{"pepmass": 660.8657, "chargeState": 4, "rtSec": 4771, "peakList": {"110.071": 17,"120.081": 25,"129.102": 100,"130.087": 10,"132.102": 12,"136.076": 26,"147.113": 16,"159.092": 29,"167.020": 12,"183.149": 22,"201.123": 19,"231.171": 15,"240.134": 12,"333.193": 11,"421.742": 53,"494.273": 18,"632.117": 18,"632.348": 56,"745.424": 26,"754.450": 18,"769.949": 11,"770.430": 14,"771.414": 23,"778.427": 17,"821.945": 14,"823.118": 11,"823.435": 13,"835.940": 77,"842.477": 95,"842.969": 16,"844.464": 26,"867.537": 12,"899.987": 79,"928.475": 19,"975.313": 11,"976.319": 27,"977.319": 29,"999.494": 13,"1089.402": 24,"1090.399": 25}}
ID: DIRVLSEDAIRTATEKPLGELWK, 0.90
Formula: C117H194N32O37; Calculated monoisotopic mass: 2639.4283 Da; Precursor error: +2.1 ppm; Share of listed intensity explained: 52%; Backbone bonds with an ion: 7 of 22; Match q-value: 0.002; Source protein: Thymidylate kinase (DTYMK, P23919); Species: Homo sapiens; Neutral mass: 2639.434 Da
Ion assignments: 129.10: y1-H2O; 842.48: y7; 899.99: b16(2+); 835.94: b15(2+); 421.74: y7(2+); 159.09: imm(W); 745.42: y6; 771.41: b14(2+); 201.12: a2; 928.48: b8; 147.11: y1; 333.19: y2; 130.09: y1-NH3

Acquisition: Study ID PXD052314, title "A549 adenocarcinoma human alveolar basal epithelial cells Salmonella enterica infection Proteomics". The study's record names Escherichia coli and Homo sapiens. Digestion enzyme: none used. MS/MS on Orbitrap Exploris 480, fragmentation by HCD.